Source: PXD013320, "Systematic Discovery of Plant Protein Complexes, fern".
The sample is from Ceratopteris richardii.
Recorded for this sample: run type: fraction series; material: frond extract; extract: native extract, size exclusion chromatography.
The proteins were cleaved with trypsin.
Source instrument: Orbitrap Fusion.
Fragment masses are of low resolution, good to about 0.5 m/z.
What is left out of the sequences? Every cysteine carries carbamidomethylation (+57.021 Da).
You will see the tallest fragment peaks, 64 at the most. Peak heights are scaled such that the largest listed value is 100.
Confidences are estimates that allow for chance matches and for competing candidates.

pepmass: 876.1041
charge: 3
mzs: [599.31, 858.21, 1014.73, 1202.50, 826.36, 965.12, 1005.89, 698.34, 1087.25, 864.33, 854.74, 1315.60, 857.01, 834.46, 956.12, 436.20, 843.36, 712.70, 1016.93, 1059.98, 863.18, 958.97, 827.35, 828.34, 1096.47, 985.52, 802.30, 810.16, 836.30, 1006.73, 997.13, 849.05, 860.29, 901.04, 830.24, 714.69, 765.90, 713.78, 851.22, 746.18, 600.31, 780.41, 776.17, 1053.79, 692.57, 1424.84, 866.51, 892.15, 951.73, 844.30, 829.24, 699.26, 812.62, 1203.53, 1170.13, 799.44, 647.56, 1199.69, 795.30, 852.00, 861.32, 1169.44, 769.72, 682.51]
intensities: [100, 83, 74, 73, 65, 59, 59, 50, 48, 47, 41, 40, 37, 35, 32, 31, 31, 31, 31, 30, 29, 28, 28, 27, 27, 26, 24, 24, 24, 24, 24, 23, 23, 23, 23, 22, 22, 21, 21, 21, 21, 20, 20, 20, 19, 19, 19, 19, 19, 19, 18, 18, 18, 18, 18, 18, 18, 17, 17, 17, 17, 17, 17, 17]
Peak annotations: 436.20 [y3], 599.31 [y4], 698.34 [y5], 826.36 [y7], 1202.50 [y10], 1315.60 [y11], 714.69 [y12^2+], 843.36 [y23^3+], 985.52 [b10], 1424.84 [b14], 712.70 [b14^2+], 901.04 [b17^2+], 965.12 [b19^2+], 1014.73 [b20^2+], 1096.47 [b21^2+], 1169.44 [b22^2+], 647.56 [b13-18^2+], 892.15 [b17-18^2+], 956.12 [b19-18^2+], 600.31 [y4 iso1], 699.26 [y5 iso1], 1203.53 [y10 iso1]
Best match: VKEETGGQGVNVILDNM(+15.99)GAVYFNR
Chance of being right: 99%
Other candidates: none found
Modifications: oxidation on M17; Calculated monoisotopic mass: 2625.2857 Da; Matched intensity: 42%; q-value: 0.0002; Neutral mass: 2625.290 Da; Residues whose order the peaks leave open: K2-V10, N11-V12, D15-M17, G18-A19, N23-R24